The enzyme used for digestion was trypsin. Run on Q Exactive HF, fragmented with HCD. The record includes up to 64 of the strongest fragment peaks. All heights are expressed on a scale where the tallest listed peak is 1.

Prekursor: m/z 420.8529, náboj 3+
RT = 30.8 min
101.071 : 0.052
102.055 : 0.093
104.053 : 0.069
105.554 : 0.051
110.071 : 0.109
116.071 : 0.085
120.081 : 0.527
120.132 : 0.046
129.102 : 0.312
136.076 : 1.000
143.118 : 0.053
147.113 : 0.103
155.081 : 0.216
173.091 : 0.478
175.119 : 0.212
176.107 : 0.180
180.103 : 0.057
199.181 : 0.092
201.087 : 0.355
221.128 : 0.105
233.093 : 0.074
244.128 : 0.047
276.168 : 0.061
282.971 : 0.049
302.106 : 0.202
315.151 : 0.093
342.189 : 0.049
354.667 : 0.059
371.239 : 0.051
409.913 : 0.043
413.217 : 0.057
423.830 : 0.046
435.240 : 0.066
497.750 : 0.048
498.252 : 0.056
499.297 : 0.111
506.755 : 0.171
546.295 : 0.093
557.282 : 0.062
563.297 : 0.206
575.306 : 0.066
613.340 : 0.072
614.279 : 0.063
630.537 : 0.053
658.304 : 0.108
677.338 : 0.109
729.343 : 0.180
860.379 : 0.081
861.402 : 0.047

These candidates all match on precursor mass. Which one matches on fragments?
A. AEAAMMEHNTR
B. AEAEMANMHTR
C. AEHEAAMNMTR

Best fit: B
Count of matched b and y ions: 3 for A, 6 for B and 3 for C.

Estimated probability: 99%
Peak annotations:
175.119 y1
276.168 y2
658.304 y5
729.343 y6
860.379 y7
201.087 b2
173.091 a2
244.128 a3
102.055 imm E
104.053 imm M
110.071 imm H